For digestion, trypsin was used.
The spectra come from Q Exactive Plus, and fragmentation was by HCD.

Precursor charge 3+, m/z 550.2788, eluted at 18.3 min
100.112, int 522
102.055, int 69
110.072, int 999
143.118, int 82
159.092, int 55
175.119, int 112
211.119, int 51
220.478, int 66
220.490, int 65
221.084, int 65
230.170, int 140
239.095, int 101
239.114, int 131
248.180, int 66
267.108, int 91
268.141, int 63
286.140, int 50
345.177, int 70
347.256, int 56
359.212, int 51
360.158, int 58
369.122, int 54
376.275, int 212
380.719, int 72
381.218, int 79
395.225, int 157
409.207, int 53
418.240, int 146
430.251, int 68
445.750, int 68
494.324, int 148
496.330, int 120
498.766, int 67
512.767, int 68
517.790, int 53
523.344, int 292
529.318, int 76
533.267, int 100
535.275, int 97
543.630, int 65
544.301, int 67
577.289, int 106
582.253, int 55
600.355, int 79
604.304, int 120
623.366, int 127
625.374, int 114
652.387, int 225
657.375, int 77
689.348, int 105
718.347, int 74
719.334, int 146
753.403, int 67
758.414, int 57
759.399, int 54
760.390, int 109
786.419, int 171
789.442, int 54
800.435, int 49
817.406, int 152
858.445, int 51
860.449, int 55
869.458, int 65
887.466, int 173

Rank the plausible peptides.
[+229.1629]-M[+15.9949]TGPGAGLDAN[+0.9840]GVSR
How sure: near certain, 98%

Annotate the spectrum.
y1 at 175.119 | tag ion at 230.170 | y4 at 418.240 | y5 at 533.267 | b3 at 535.275 | y13-H2O(2+) at 577.289 | y6 at 604.304 | b5 at 689.348 | y7 at 719.334 | b7-CH4SO at 753.403 | b6 at 760.390 | b7 at 817.406